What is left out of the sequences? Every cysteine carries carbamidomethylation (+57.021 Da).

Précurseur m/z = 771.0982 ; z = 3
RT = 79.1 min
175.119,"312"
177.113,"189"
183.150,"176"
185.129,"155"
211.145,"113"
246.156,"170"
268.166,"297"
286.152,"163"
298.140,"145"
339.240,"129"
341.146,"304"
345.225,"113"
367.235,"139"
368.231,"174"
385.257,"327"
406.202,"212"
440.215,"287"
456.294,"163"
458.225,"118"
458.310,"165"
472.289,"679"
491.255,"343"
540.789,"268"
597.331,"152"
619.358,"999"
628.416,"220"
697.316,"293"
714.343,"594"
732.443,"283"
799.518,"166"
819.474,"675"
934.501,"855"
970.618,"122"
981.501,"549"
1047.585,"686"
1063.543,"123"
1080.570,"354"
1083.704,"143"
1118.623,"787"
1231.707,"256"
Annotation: 175.119 y1+; 183.150 internal LP-CO; 185.129 internal IA; 211.145 internal LP; 268.166 internal GLP; 286.152 b2+; 367.235 internal PIGV; 368.231 y3-NH3+; 385.257 y3+; 406.202 b7++; 472.289 y4+; 491.255 b9++; 540.789 b10++; 597.331 b11++; 619.358 y5+; 697.316 b6-NH3+; 714.343 b6+; 732.443 y6+; 819.474 y7+; 934.501 y8+; 981.501 b9+; 1047.585 y9+; 1063.543 b10-NH3+; 1080.570 b10+; 1118.623 y10+; 1231.707 y11+
Proposed peptide: [Carbamyl]-NKEEGLPIGVIAIDSIFSPIR (prob. 0.80) / other (prob. 0.20)

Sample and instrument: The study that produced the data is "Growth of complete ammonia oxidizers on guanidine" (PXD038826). Source species: Candidatus Nitrospira inopinata. Proteins were subjected to digestion with trypsin. Spectra from Q Exactive HF, fragmentation method HCD.